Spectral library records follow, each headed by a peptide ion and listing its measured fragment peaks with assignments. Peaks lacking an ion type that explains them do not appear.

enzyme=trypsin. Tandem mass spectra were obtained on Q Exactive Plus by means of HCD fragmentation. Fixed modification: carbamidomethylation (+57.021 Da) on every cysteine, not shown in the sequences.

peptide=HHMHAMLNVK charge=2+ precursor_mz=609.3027
275.1239 / 100.0 b2
129.1019 / 93.3 y1-H2O
147.1123 / 72.2 y1
388.1535 / 68.0 b3-H2O
130.0860 / 50.3 y1-NH3
269.1054 / 47.5 HM internal
340.1424 / 32.9 MHA internal
307.6331 / 26.5 b5++
209.1028 / 21.0 HA internal
812.4423 / 19.7 y7
247.1290 / 18.1 a2
373.1531 / 17.4 b6++
473.3065 / 14.4 y4
943.4802 / 14.3 y8
214.1177 / 11.9 NV internal
471.1819 / 11.8 MHAM internal
614.2590 / 11.2 b5
675.3835 / 11.1 y6
604.3469 / 10.2 y5
ID confidence: confident

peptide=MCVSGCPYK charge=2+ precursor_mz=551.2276
129.1019 / 100.0 y1-H2O
136.0753 / 49.2 immonium Y
147.1123 / 44.5 y1
130.0860 / 36.3 y1-NH3
407.2272 / 31.3 y3
292.0771 / 19.1 b2
133.0428 / 14.2 immonium C(cam)
711.3096 / 14.1 y6
810.3821 / 10.5 y7
ID confidence: confident

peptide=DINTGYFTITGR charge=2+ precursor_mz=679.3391
201.1226 / 100.0 a2
120.0806 / 51.2 immonium F
136.0753 / 32.6 immonium Y
175.1184 / 27.5 y1
229.1172 / 21.3 b2
216.0971 / 20.4 NT internal
694.3862 / 19.7 y6
914.4694 / 17.6 y8
547.3180 / 16.1 y5
228.1334 / 12.5 IN internal
333.1866 / 12.4 y3
197.1279 / 11.0 TI-H2O internal
857.4476 / 10.5 y7
446.2708 / 9.9 y4
215.1382 / 9.9 TI internal
232.1392 / 9.5 y2
187.1434 / 8.8 TI-CO internal
198.0865 / 7.3 NT-H2O internal
188.1021 / 7.0 NT-CO internal
ID confidence: confident